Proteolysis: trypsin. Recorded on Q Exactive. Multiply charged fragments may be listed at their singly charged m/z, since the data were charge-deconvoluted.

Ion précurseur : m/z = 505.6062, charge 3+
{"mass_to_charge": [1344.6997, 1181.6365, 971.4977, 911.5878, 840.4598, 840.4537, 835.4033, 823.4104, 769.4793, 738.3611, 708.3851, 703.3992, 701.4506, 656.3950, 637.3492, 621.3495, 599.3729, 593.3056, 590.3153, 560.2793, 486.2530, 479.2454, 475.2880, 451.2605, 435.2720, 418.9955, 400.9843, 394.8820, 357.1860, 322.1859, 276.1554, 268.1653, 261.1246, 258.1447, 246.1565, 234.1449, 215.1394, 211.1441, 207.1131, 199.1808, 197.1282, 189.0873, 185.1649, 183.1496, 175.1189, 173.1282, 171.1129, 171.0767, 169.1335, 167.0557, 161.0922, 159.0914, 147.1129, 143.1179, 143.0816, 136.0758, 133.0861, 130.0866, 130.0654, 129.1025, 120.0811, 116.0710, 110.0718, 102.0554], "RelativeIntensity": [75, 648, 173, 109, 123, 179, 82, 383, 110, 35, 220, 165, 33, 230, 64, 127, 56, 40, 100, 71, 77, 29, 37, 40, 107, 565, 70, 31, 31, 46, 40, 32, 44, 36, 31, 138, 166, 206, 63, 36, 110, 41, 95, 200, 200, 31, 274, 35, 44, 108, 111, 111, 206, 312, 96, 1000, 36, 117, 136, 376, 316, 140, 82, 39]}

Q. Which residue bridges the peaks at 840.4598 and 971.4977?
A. The residue matching the gap of 131.0379 is methionine (M), residue mass 131.0405.

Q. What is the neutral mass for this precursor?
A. 1513.797 Da = 3 × (m/z − 1.00728).

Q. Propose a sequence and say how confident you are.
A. VAYPLMHIDGALSK
Match confidence: very high

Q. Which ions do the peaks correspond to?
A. y1 (147.1129); y2 (234.1449); y5 (475.2880); y6 (590.3153); y7 (703.3992); y8 (840.4598); y9 (971.4977); y9^2 (486.2530); y11 (1181.6365); y12 (1344.6997); b2 (171.1129); y1-H2O (129.1025); y1-NH3 (130.0866); a2 (143.1179); internal PL-CO (183.1496); internal PL (211.1441); internal YP (261.1246); internal PLMH (479.2454); imm H (110.0718); imm Y (136.0758)

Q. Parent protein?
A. Phosphoenolpyruvate carboxykinase (ATP), glycosomal (P13735), residues 308 to 321.

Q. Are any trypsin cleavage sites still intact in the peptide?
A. No, none.

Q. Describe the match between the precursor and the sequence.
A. Error in ppm: +0.3 (calculated m/z 505.6060).

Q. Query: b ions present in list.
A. b2.